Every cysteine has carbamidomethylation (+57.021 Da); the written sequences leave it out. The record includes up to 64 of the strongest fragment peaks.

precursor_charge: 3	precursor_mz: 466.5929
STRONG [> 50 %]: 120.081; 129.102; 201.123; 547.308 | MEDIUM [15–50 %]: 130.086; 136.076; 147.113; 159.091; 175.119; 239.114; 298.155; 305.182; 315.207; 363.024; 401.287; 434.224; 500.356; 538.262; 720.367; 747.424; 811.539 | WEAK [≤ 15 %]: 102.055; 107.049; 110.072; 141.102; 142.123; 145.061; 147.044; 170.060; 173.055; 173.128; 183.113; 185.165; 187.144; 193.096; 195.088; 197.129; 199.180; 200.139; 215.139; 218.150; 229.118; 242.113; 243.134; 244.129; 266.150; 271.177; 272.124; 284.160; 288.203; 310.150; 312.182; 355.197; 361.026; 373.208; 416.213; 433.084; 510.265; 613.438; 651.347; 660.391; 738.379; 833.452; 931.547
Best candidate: DLTHAISILESAK
How sure: 99%
Modified residues: none; Chemical formula: C61H104N16O21; Calculated monoisotopic mass: 1396.7562 Da; Precursor mass error: +0.5 ppm; Intensity explained: 44%; Observed mass: 1396.757 Da; Residues the ladder does not order: D1-L2, T3-H4
Explained peaks: 102.06: imm(E), 110.07: imm(H), 129.10: y1-18, 130.09: y1-17, 147.11: y1, 200.14: y2-18, 201.12: a2, 218.15: y2, 229.12: b2, 305.18: y3, 310.15: internal-THA, 416.21: y4-18, 434.22: y4, 510.27: a5, 538.26: b5, 547.31: y5, 651.35: b6, 660.39: y6, 720.37: b7-18, 738.38: b7, 747.42: y7, 833.45: b8-18, 931.55: y9

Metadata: The sample was taken from Homo sapiens. Sample details: material: ejaculated spermatozoa. Digestion enzyme: trypsin. Method used for fragmentation: HCD.